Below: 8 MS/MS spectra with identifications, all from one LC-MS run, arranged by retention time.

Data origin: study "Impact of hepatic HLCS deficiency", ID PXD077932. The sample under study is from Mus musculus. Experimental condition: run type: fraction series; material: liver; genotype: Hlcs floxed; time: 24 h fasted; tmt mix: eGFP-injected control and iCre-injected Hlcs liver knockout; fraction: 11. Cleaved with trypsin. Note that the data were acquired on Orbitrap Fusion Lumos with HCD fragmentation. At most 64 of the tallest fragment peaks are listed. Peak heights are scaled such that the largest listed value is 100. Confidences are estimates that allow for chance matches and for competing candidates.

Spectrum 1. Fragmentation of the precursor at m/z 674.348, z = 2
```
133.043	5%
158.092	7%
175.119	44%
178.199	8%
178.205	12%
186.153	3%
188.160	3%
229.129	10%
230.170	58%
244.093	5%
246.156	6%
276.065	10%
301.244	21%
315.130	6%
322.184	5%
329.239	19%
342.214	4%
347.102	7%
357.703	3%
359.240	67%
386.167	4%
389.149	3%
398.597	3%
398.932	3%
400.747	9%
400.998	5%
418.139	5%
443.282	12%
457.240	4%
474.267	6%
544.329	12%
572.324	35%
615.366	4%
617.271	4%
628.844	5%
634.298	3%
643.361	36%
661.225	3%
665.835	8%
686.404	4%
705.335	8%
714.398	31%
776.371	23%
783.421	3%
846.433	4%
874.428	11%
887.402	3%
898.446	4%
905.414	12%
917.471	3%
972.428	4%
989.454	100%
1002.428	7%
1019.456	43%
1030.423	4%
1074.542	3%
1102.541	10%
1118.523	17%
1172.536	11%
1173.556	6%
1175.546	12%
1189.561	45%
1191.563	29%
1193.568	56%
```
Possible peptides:
1) (tmt)-VNEAAC(cam)DIAR (prob. 99%)
Ion assignments: 133.043 immonium C(cam); 158.092 y1-NH3; 175.119 y1; 229.129 y2-NH3; 230.170 whole tag; 244.093 internal NE; 246.156 y2; 276.065 internal C(cam)D; 301.244 a1; 315.130 internal NEA; 329.239 b1; 342.214 y3-NH3; 347.102 internal AC(cam)D; 359.240 y3; 386.167 internal NEAA; 389.149 internal C(cam)DI; 418.139 internal AAC(cam)D; 443.282 b2; 457.240 y4-NH3; 474.267 y4; 544.329 a3; 572.324 b3; 615.366 a4; 617.271 y5-NH3; 634.298 y5; 643.361 b4; 665.835 precursor-NH3²⁺; 686.404 a5; 705.335 y6; 714.398 b5; 776.371 y7; 846.433 a6; 874.428 b6; 887.402 y8-H2O; 905.414 y8; 972.428 b7-NH3; 989.454 b7; 1002.428 y9-NH3; 1019.456 y9; 1074.542 a8; 1102.541 b8

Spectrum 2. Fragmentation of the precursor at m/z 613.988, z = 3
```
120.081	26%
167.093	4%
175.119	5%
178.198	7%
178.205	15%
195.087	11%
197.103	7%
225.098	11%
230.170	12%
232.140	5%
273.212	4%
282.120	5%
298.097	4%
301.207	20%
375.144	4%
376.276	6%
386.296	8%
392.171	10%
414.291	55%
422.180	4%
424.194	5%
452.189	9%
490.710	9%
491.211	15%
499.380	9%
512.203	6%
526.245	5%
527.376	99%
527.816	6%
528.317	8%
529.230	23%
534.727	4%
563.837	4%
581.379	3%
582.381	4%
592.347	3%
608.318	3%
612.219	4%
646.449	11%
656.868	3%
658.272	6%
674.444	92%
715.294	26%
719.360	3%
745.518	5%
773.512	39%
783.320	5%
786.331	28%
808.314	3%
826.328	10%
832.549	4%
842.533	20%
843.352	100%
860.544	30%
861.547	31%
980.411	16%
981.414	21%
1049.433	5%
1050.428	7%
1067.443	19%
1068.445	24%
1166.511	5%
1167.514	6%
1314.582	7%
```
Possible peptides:
1) (tmt)-ALIFVSHGAGEHC(cam)GR (prob. 99%)
Ion assignments: 120.081 immonium F; 167.093 internal HG-CO; 175.119 y1; 195.087 internal HG; 197.103 internal SH-CO; 225.098 internal SH; 230.170 whole tag; 232.140 y2; 273.212 a1; 282.120 internal SHG; 298.097 internal HC(cam); 301.207 b1; 375.144 y3-NH3; 386.296 a2; 392.171 y3; 414.291 b2; 422.180 y8²⁺; 490.710 y9²⁺; 499.380 a3; 512.203 y4-NH3; 527.376 b3; 527.816 b8²⁺; 528.317 b8²⁺ iso1; 529.230 y4; 608.318 precursor-NH3³⁺; 646.449 a4; 658.272 y5; 674.444 b4; 715.294 y6; 745.518 a5; 773.512 b5; 786.331 y7; 826.328 y8-NH3; 832.549 a6; 842.533 b6-H2O; 843.352 y8; 860.544 b6; 861.547 b6 iso1; 980.411 y9; 1049.433 y10-H2O; 1067.443 y10; 1068.445 y10 iso1; 1166.511 y11; 1167.514 y11 iso1

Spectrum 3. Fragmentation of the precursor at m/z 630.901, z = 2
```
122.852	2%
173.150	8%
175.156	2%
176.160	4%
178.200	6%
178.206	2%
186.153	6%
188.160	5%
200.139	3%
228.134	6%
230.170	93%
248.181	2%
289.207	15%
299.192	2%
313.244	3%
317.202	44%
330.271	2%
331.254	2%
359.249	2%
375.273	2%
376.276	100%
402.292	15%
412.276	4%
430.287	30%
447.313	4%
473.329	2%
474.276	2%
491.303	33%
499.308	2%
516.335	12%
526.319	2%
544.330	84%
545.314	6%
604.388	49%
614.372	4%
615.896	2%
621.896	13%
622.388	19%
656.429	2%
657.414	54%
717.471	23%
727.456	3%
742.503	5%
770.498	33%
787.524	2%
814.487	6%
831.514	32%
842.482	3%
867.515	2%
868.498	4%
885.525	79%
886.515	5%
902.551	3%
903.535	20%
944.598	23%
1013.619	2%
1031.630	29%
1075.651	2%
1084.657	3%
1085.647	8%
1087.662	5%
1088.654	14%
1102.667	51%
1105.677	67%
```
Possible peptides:
1) (tmt)-SLNILDK(tmt) (prob. 95%)
Ion assignments: 200.139 internal LN-CO; 228.134 internal LN; 230.170 whole tag; 289.207 a1; 317.202 b1; 359.249 y1-NH3; 376.276 y1; 402.292 a2; 412.276 b2-H2O; 430.287 b2; 474.276 y2-NH3; 491.303 y2; 516.335 a3; 526.319 b3-H2O; 544.330 b3; 604.388 y3; 621.896 precursor-H2O²⁺; 622.388 precursor-NH3²⁺; 657.414 b4; 717.471 y4; 742.503 a5; 770.498 b5; 814.487 y5-NH3; 831.514 y5; 867.515 b6-H2O; 868.498 b6-NH3; 885.525 b6; 944.598 y6

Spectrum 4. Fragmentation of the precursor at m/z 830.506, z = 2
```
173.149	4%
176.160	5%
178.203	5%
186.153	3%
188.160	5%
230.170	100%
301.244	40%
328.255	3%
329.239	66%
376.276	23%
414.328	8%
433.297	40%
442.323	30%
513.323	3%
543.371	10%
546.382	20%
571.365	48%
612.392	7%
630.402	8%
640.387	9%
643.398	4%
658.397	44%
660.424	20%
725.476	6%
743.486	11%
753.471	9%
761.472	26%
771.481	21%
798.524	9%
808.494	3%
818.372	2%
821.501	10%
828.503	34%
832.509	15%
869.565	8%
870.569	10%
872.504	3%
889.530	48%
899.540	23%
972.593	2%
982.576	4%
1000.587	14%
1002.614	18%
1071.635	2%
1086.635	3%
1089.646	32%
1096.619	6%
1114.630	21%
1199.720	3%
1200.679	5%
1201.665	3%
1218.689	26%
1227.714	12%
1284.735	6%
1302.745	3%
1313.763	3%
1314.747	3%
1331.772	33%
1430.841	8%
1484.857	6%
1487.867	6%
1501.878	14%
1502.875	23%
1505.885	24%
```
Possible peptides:
1) (tmt)-VIESLGATNLGK(tmt) (prob. 99%)
Ion assignments: 230.170 whole tag; 301.244 a1; 329.239 b1; 376.276 y1; 414.328 a2; 433.297 y2; 442.323 b2; 543.371 a3; 546.382 y3; 571.365 b3; 630.402 a4; 640.387 b4-H2O; 643.398 y4-NH3; 658.397 b4; 660.424 y4; 743.486 a5; 753.471 b5-H2O; 761.472 y5; 771.481 b5; 821.501 precursor-H2O²⁺; 828.503 b6; 832.509 y6; 872.504 y7-NH3; 889.530 y7; 899.540 b7; 972.593 a8; 982.576 b8-H2O; 1000.587 b8; 1002.614 y8; 1071.635 y9-H2O; 1086.635 a9; 1089.646 y9; 1096.619 b9-H2O; 1114.630 b9; 1199.720 a10; 1200.679 y10-H2O; 1201.665 y10-NH3; 1218.689 y10; 1227.714 b10; 1284.735 b11; 1313.763 y11-H2O; 1314.747 y11-NH3; 1331.772 y11

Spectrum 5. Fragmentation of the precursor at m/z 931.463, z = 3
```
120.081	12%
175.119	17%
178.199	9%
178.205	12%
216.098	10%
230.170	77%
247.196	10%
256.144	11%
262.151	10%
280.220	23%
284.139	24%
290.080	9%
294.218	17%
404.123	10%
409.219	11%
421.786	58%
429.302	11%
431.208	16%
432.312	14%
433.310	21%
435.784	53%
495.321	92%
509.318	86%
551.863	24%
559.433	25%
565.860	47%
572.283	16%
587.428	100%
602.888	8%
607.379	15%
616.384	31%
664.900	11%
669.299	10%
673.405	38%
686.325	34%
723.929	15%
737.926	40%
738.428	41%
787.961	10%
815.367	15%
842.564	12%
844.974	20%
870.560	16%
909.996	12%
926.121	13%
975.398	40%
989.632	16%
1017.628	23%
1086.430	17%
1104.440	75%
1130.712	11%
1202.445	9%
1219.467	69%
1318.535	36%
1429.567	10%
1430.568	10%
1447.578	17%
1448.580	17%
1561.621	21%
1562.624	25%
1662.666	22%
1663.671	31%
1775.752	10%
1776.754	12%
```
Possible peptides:
1) (tmt)-K(tmt)PWFLTNEVDEC(cam)ENYFSR (prob. 99%)
Ion assignments: 120.081 immonium F; 175.119 y1; 216.098 internal TN; 230.170 whole tag; 256.144 internal PW-CO; 262.151 y2; 284.139 internal PW; 290.080 internal EC(cam); 294.218 b1²⁺; 404.123 internal C(cam)EN; 409.219 y3; 431.208 internal PWF; 435.784 b3²⁺; 509.318 b4²⁺; 559.433 a1; 565.860 b5²⁺; 572.283 y4; 587.428 b1; 607.379 b6-H2O²⁺; 616.384 b6²⁺; 669.299 y5-NH3; 673.405 b7²⁺; 686.325 y5; 737.926 b8²⁺; 738.428 b8²⁺ iso1; 815.367 y6; 842.564 a3; 844.974 b10²⁺; 870.560 b3; 975.398 y7; 989.632 a4; 1017.628 b4; 1086.430 y8-H2O; 1104.440 y8; 1130.712 b5; 1202.445 y9-NH3; 1219.467 y9; 1318.535 y10; 1429.567 y11-H2O; 1430.568 y11-H2O iso1; 1447.578 y11; 1448.580 y11 iso1; 1561.621 y12; 1562.624 y12 iso1; 1662.666 y13; 1663.671 y13 iso1; 1775.752 y14; 1776.754 y14 iso1

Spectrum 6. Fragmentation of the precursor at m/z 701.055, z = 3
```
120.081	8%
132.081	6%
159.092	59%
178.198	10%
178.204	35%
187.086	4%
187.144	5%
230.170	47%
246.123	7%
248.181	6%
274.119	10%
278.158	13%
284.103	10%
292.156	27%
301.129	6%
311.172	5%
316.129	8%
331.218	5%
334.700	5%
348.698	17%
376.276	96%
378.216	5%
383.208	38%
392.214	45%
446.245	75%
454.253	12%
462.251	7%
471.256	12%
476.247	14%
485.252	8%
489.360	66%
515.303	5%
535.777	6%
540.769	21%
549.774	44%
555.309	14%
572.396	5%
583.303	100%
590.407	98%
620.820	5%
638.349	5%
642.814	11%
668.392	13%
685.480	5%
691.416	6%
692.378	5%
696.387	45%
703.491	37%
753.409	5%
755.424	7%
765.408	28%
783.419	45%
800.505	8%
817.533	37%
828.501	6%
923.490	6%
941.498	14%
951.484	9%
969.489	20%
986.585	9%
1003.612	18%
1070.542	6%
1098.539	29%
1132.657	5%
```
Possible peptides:
1) (tmt)-TDHLSWEWNLTIK(tmt) (prob. 99%)
Ion assignments: 159.092 immonium W; 230.170 whole tag; 246.123 internal SW-CO; 274.119 internal SW; 292.156 b3²⁺; 301.129 internal WN; 316.129 internal WE; 331.218 b1; 348.698 b4²⁺; 376.276 y1; 383.208 b5-H2O²⁺; 392.214 b5²⁺; 446.245 b2; 476.247 b6-H2O²⁺; 485.252 b6²⁺; 489.360 y2; 540.769 b7-H2O²⁺; 549.774 b7²⁺; 555.309 a3; 572.396 y3-H2O; 583.303 b3; 590.407 y3; 642.814 b8²⁺; 668.392 a4; 685.480 y4-H2O; 696.387 b4; 703.491 y4; 755.424 a5; 765.408 b5-H2O; 783.419 b5; 800.505 y5-NH3; 817.533 y5; 951.484 b6-H2O; 986.585 y6-NH3; 1003.612 y6; 1070.542 a7; 1098.539 b7; 1132.657 y7

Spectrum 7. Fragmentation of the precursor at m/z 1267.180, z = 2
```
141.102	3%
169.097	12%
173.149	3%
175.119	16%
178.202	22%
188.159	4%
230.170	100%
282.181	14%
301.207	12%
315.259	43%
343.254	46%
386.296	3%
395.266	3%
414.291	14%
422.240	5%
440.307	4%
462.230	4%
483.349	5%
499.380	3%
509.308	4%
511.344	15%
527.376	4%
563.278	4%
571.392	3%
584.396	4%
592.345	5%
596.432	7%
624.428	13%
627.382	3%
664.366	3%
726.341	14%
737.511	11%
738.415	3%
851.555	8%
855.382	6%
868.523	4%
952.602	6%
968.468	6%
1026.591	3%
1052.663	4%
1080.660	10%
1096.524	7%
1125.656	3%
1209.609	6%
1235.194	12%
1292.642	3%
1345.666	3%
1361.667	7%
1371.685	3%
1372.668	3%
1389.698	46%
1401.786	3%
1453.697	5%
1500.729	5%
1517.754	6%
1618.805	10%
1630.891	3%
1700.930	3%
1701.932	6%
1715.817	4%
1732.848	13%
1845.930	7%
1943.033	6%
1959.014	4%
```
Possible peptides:
1) (tmt)-IPALLNTQPM(ox)LQLEYTATDR (prob. 99%)
Ion assignments: 175.119 y1; 230.170 whole tag; 282.181 internal PAL; 315.259 a1; 343.254 b1; 395.266 internal PALL; 440.307 b2; 462.230 y4; 483.349 a3; 509.308 internal PALLN; 511.344 b3; 563.278 y5; 596.432 a4; 624.428 b4; 726.341 y6; 737.511 b5; 851.555 b6; 855.382 y7; 952.602 b7; 968.468 y8; 1052.663 a8; 1080.660 b8; 1096.524 y9; 1209.609 y10; 1292.642 y11-CH4SO; 1389.698 y12-CH4SO; 1453.697 y12; 1517.754 y13-CH4SO; 1618.805 y14-CH4SO; 1732.848 y15-CH4SO; 1845.930 y16-CH4SO; 1959.014 y17-CH4SO

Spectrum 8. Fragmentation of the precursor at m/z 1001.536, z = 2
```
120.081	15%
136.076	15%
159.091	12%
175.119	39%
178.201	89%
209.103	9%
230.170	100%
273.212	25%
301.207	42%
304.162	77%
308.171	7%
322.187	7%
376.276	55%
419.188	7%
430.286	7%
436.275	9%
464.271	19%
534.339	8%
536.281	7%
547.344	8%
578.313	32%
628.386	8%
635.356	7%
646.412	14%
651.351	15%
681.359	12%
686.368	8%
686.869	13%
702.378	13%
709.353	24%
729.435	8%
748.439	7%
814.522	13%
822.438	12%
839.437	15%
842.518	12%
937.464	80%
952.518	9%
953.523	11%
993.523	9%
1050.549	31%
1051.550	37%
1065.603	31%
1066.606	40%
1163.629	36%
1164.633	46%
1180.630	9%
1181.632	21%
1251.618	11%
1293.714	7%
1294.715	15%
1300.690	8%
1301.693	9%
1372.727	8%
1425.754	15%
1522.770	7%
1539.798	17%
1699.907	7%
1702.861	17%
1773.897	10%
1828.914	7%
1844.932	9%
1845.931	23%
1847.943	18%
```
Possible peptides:
1) (tmt)-AYNMLDIIHAVIDER (prob. 99%)
Ion assignments: 136.076 immonium Y; 175.119 y1; 209.103 internal HA; 230.170 whole tag; 273.212 a1; 301.207 b1; 304.162 y2; 308.171 internal HAV; 322.187 internal IHA; 419.188 y3; 436.275 a2; 464.271 b2; 578.313 b3; 681.359 a4; 686.368 b10²⁺; 686.869 b10²⁺ iso1; 702.378 y6; 709.353 b4; 822.438 b5; 839.437 y7; 937.464 b6; 952.518 y8; 1050.549 b7; 1051.550 b7 iso1; 1065.603 y9; 1066.606 y9 iso1; 1163.629 b8; 1164.633 b8 iso1; 1180.630 y10; 1293.714 y11; 1300.690 b9; 1301.693 b9 iso1